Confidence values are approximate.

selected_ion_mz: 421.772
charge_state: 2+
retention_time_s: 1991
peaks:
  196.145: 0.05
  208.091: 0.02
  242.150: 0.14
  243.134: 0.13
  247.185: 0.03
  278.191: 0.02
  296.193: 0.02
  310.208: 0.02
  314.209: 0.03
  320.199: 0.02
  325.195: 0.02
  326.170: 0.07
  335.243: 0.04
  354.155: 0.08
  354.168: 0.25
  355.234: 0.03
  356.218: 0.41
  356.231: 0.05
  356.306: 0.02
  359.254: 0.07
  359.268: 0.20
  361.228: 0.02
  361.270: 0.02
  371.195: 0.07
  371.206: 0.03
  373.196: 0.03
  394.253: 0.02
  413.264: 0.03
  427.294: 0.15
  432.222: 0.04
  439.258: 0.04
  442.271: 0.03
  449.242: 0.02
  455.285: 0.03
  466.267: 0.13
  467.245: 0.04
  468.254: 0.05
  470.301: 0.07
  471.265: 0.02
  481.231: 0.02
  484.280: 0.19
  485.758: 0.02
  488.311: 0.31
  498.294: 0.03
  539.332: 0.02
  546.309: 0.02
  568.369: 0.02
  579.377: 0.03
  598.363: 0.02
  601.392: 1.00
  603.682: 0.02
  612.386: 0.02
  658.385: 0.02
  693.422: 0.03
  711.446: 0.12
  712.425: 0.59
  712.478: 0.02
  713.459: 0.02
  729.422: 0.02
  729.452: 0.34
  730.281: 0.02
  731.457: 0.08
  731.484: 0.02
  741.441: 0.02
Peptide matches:
1. LQIELVK (prob. 95%)
Monoisotopic mass: 841.5273 Da
Backbone bonds with an ion: 4 of 6
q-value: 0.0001
Protein: ADP/GDP-polyphosphate phosphotransferase (BruAb1_0323, Q57F61)
Protein's organism: Brucella abortus
Measured neutral mass: 841.529 Da
Order taken from the database: L5-K7
Marked peaks: y5 at 601.392, y6-NH3 at 712.425, y6-H2O++ at 356.218, y6 at 729.452, y4 at 488.311, y3 at 359.268, b4 at 484.280, b2 at 242.150, int IE at 243.134, b4-H2O at 466.267, y6-H2O at 711.446, int QIE at 371.195, y4-H2O at 470.301, b4-NH3 at 467.245, parent-NH3++ at 413.264, int IELV at 455.285, b3 at 355.234

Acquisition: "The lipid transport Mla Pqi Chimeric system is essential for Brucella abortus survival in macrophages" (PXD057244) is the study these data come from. The specimen is from Brucella abortus. Experimental condition: material: cell lysate; extract: Strep-tag affinity pull-down of MpcA (MagStrep XT beads). The proteins underwent trypsin digestion. The peptides were measured on timsTOF Pro.